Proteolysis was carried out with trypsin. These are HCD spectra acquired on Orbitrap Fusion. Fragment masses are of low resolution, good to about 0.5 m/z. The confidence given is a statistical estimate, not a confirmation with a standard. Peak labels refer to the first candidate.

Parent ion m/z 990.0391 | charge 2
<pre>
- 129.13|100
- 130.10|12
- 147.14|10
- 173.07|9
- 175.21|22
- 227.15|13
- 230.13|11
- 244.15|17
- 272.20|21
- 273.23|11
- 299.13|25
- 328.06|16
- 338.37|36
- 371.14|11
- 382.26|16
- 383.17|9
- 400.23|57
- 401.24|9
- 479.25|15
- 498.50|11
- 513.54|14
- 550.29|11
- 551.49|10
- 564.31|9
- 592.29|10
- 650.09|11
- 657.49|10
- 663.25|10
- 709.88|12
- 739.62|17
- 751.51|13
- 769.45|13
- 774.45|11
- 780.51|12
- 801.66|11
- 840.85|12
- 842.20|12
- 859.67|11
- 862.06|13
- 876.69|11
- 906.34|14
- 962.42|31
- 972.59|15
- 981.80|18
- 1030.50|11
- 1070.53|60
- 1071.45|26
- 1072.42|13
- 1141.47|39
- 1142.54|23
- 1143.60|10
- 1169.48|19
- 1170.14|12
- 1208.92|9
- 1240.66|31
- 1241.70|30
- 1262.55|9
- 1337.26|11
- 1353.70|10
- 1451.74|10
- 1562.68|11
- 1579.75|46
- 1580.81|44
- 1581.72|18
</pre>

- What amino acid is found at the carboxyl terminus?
  Lysine (K)

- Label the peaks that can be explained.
  - y1-18, 129.13
- y1, 147.14
- y2-17, 244.15
- b3, 299.13
- b4-18, 382.26
- b4, 400.23
- b4 isotope, 401.24
- y4 or b5-18, 479.25
- y5, 550.29
- y16^2+, 840.85
- y10, 1070.53
- y10 isotope, 1071.45
- y11, 1141.47
- y11 isotope, 1142.54
- y12, 1240.66
- y12 isotope, 1241.70
- y13, 1353.70
- y15, 1579.75
- y15 isotope, 1580.81

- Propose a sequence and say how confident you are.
  1. GIKTPEIVAPQSAHAAFNK (prob. 0.99)

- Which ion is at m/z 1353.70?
  Peak m/z 1353.70 -> y13: the last 13 residues (IVAPQSAHAAFNK), charge 1+.

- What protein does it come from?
  Sphingosine-1-phosphate lyase 1 (SGPL1, O95470), residues 229 to 247.

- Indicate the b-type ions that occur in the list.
  b3 and b4.

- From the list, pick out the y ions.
  y1, y5, y10, y11, y12, y13, y15 and y16.